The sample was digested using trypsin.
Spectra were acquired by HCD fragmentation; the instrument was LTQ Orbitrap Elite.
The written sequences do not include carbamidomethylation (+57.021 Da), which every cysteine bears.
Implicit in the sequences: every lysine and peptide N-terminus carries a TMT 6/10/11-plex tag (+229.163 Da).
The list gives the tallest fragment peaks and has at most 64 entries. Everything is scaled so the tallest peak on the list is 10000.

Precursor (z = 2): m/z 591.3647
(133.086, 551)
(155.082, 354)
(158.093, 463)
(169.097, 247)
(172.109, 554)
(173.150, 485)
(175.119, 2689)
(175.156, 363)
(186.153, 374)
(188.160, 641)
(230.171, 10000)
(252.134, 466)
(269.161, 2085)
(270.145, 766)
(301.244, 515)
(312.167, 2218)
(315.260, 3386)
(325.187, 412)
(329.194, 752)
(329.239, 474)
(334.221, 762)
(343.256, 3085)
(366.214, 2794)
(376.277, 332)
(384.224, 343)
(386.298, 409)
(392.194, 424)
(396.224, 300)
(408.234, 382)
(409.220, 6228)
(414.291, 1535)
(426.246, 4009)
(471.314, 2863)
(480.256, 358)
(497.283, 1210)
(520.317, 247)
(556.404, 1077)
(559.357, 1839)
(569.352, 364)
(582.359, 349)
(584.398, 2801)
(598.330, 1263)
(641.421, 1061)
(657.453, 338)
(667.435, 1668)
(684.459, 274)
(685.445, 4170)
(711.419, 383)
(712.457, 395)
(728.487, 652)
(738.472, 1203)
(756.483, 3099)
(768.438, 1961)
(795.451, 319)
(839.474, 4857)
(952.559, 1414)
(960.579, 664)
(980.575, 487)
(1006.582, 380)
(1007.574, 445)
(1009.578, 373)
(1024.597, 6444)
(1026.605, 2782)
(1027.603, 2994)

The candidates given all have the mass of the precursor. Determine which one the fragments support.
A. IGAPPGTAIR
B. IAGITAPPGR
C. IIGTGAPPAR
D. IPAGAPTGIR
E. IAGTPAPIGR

Candidate B, IAGITAPPGR.

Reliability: 99%
Peak annotations:
155.082,PG internal
158.093,y1-NH3
169.097,AP internal
175.119,y1
230.171,intact tag
252.134,PPG internal
270.145,TAP internal
312.167,y3-NH3
315.260,a1
329.194,y3
343.256,b1
386.298,a2
408.234,y4-H2O
409.220,y4-NH3
414.291,b2
426.246,y4
471.314,b3
480.256,y5-NH3
497.283,y5
556.404,a4
582.359,p-H2O²⁺
584.398,b4
598.330,y6
657.453,a5
667.435,b5-H2O
685.445,b5
711.419,y7
728.487,a6
738.472,b6-H2O
756.483,b6
768.438,y8
839.474,y9